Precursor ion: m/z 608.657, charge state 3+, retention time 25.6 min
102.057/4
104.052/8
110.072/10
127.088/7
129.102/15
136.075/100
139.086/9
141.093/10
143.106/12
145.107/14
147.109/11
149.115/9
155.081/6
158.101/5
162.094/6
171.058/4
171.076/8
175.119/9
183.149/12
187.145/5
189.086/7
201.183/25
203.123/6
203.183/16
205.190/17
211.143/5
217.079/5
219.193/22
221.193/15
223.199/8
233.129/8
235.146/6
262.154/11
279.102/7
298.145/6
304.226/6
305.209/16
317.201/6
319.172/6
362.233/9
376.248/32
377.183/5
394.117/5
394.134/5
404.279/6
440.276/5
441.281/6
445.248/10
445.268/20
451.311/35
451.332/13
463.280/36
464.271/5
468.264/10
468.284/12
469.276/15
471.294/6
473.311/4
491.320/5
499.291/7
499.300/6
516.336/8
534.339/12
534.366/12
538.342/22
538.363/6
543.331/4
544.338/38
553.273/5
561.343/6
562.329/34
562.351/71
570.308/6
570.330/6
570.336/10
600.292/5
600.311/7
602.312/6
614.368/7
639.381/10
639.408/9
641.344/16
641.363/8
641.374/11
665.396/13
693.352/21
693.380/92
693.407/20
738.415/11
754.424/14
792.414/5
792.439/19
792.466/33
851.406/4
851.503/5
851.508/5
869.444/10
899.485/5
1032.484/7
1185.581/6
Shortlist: {"(+304.21)-ASVMVYDDTSK(+304.21)": 0.99}
Formula: C65[13C]14H130N18[15N]2O26S; Calculated mass: 1822.9596 Da; Explained intensity: 44%; Bonds covered: 10 of 10; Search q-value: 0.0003; Observed mass: 1822.949 Da; Order not shown by the fragments: none
Ion assignments: 104.052: immonium M, 136.075: immonium Y, 171.076: int TS-H2O, 189.086: int TS, 217.079: int DT, 305.209: intact tag, 376.248: b1, 445.268: b2-H2O, 451.311: y1, 463.280: b2, 538.342: y2, 544.338: b3-H2O, 562.351: b3, 639.408: y3, 665.396: a4, 693.380: b4, 754.424: y4, 792.466: b5, 869.444: y5, 1185.581: b8

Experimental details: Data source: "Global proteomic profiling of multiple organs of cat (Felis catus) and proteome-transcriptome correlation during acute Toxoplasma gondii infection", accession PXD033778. The sample was prepared from Felis catus. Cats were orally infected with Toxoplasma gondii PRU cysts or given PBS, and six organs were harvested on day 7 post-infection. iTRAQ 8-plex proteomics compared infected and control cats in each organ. Conditions of this sample: time: 7 days post-infection. Proteins were subjected to digestion with trypsin. Analysis was carried out on TripleTOF 5600.